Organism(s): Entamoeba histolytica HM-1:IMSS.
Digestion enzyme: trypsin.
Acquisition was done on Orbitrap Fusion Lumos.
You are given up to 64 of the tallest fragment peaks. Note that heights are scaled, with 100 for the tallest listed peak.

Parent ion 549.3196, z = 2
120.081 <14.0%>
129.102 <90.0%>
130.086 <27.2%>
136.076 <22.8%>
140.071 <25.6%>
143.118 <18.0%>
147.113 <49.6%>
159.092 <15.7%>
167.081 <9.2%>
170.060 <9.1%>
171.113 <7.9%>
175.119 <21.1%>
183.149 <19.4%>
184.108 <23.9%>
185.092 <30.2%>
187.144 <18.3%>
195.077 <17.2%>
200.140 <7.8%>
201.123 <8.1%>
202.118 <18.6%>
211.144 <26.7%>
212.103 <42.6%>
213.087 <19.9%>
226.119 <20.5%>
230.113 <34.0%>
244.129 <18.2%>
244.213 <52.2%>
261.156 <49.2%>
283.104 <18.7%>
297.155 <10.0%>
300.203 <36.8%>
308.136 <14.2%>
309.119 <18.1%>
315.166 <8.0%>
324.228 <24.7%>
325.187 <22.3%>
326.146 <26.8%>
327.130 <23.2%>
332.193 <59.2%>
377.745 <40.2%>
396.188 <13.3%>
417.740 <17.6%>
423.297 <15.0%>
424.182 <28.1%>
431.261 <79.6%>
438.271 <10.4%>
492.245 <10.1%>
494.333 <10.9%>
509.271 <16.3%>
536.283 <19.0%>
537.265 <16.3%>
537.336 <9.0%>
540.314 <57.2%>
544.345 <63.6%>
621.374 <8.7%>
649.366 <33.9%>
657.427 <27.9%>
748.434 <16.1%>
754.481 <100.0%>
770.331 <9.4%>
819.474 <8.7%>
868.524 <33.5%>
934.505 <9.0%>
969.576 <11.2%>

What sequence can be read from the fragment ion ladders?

Neutral mass 1096.625 Da (precursor m/z 549.3196, 2+).

y series read C-terminus first; origin at water plus a proton (19.018):
y1 147.113: +128.095 = K
y2 261.156: +114.043 = N
y3 332.193: +71.037 = A
y4 431.261: +99.068 = V
y5 544.345: +113.084 = L/I
y6 657.427: +113.082 = L/I
y7 754.481: +97.054 = P
y8 868.524: +114.043 = N
y9 969.576: +101.052 = T
Delta mass, final y ion to intact peptide (MH+): 128.06 = Q

The sequence assigned to this spectrum is QTNPLIVANK, and its computed mass is 1096.624 Da. Note that the steps do not separate L from I.

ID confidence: very strong, 99%
Fragment assignments:
y1-H2O	129.102
y1-NH3	130.086
internal-VA-CO	143.118
y1	147.113
internal-VA	171.113
internal-PL-CO	183.149
a2	202.118
internal-PL	211.144
b2-H2O	212.103
b2-NH3	213.087
b2	230.113
y2-NH3	244.129
y2	261.156
y3-NH3	315.166
internal-PLI	324.228
internal-NPL	325.187
b3-H2O	326.146
b3-NH3	327.130
y3	332.193
y7++	377.745
internal-PLIV	423.297
b4-NH3	424.182
y4	431.261
internal-NPLI	438.271
internal-PLIVA	494.333
b5-H2O	536.283
b5-NH3	537.265
precursor-H2O++	540.314
y5	544.345
b6-H2O	649.366
y6	657.427
b7-H2O	748.434
y7	754.481
b8-H2O	819.474
y8	868.524
b9-NH3	934.505
y9	969.576